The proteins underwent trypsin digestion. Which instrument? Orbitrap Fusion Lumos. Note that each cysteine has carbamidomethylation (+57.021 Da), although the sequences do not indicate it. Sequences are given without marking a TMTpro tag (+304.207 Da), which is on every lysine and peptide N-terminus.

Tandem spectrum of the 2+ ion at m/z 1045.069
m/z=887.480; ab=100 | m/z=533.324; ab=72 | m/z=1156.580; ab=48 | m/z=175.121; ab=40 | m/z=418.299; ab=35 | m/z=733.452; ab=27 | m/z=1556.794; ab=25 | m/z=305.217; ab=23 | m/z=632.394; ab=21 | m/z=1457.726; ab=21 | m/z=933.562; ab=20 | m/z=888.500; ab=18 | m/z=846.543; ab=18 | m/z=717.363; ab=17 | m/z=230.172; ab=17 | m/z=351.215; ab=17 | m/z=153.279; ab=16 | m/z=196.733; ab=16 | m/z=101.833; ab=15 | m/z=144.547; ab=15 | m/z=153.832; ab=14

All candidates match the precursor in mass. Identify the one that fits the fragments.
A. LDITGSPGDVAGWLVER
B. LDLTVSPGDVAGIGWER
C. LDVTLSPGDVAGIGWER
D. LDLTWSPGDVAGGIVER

C

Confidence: 0.99
Marked peaks:
m/z 887.480: y8
m/z 533.324: b2
m/z 1156.580: y11
m/z 175.121: y1
m/z 418.299: b1
m/z 733.452: b4
m/z 1556.794: y15
m/z 305.217: whole tag
m/z 632.394: b3
m/z 1457.726: y14
m/z 933.562: b6
m/z 717.363: y6